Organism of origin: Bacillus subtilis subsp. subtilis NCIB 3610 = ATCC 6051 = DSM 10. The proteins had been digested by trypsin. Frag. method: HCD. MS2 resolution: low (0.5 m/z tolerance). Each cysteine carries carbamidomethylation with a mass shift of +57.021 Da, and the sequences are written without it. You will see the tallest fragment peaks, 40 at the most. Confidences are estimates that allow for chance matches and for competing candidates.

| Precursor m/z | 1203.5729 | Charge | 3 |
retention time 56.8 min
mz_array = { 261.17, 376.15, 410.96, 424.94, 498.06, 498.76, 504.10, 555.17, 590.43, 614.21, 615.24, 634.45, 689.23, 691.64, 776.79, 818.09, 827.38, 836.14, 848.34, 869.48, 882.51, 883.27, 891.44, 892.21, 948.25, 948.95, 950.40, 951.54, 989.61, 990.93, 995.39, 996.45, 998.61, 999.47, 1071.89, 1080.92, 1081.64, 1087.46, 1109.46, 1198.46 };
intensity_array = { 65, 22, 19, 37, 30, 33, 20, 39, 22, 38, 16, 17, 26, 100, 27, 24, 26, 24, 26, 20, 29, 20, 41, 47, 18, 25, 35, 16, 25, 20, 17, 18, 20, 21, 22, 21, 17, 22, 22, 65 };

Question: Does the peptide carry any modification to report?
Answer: Nope.

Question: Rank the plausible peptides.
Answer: FRYFPHFIASDLGTEITYFSEHNFGQQDNK
Conf.: secure, 99%

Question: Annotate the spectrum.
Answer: y(2) (261.17), y(3) (376.15), b(6)^2 (424.94), y(4) (504.10), b(8)^2 (555.17), b(9)^2 (590.43), b(4) (614.21), y(6) (689.23), b(11)^2 (691.64), b(13)^2 (776.79), b(14)^2 (827.38), b(6) (848.34), b(15)-H2O^2 (882.51), b(15)^2 (891.44), b(16)^2 (948.25), y(8) (950.40), y(8) 13C (951.54), b(17)-H2O^2 (989.61), b(7) (995.39), b(17)^2 (998.61), y(26)^3 (999.47), y(9) (1087.46)

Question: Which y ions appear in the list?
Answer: y2, y3, y4, y6, y8, y9 and y26.

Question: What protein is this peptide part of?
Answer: Kanosamine-6-phosphate phosphatase (ntdB, O07565), residues 81 to 110.